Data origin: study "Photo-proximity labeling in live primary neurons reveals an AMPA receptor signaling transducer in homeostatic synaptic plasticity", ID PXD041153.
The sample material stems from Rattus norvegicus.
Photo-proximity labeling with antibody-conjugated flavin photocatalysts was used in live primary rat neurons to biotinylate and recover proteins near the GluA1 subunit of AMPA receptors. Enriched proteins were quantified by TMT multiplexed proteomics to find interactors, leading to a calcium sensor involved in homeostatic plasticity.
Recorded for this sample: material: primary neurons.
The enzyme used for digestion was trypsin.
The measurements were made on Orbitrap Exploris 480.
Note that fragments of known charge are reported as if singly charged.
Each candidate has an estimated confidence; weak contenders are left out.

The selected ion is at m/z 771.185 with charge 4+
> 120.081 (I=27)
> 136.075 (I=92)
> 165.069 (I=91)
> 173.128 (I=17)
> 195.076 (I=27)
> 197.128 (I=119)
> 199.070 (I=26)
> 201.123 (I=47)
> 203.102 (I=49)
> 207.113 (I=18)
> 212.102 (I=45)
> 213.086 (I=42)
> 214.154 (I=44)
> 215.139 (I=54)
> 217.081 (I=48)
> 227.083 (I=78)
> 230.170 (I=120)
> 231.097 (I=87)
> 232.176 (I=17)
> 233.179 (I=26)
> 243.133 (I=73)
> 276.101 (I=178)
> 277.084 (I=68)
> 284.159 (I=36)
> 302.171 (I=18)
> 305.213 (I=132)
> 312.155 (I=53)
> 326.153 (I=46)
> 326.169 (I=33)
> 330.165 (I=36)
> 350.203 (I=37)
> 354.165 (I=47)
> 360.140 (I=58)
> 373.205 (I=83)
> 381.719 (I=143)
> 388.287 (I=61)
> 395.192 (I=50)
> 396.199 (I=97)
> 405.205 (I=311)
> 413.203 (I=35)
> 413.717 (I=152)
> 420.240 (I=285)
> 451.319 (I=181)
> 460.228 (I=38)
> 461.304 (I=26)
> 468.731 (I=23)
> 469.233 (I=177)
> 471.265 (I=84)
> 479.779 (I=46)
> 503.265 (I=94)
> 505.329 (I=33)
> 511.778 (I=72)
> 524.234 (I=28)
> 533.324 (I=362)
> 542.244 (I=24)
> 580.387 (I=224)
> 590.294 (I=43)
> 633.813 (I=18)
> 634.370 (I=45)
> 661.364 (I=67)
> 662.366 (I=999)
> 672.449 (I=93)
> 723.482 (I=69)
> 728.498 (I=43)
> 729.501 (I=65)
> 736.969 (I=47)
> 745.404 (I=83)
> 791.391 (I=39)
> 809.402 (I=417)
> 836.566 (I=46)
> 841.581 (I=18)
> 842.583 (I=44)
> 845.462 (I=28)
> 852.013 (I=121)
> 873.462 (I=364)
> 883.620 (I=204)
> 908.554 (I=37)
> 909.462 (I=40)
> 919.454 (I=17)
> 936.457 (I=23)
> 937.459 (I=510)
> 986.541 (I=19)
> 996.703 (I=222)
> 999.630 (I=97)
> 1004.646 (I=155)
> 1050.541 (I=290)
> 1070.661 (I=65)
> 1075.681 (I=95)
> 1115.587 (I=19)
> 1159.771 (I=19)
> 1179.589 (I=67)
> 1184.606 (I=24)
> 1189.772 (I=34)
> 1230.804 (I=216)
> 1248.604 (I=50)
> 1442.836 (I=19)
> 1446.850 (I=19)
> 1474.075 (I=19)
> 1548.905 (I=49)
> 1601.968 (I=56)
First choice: [TMTpro]-DLEM[Oxidation]QIESLTEELAYLK[TMTpro]K[TMTpro]
Confidence: near certain
Explained intensity: 66%
Bond coverage: 17 of 17
Specificity: one end was not made by the enzyme
Fragment annotation: 451.319 is y1+, 883.620 is y2+, 996.703 is y3+, 1159.771 is y4+, 580.387 is y4++, 1230.804 is y5+, 672.449 is y6++, 736.969 is y7++, 1601.968 is y8+, 852.013 is y9++, 908.554 is y10++, 420.240 is b1+, 533.324 is b2+, 662.366 is b3+, 809.402 is b4+, 937.459 is b5+, 1050.541 is b6+, 1179.589 is b7+, 745.404 is b4-CH4SO+, 791.391 is b4-H2O+, 873.462 is b5-CH4SO+, 919.454 is b5-H2O+, 986.541 is b6-CH4SO+, 1115.587 is b7-CH4SO+, 1248.604 is b8-H2O+, 505.329 is a2+, 634.370 is a3+, 909.462 is a5+, 173.128 is internal-SL-CO, 197.128 is internal-LT-H2O, 199.070 is internal-ES-H2O, 201.123 is internal-SL, 203.102 is internal-TE-CO, 213.086 is internal-TE-H2O, 215.139 is internal-LT, 217.081 is internal-ES, 231.097 is internal-TE, 243.133 is internal-LE, 276.101 is internal-M[Oxidation]Q, 277.084 is internal-EM[Oxidation], 284.159 is internal-SLT-H2O, 302.171 is internal-SLT, 312.155 is internal-IES-H2O, 330.165 is internal-IES, 360.140 is internal-TEE, 136.075 is imm Y, 305.213 is intact tag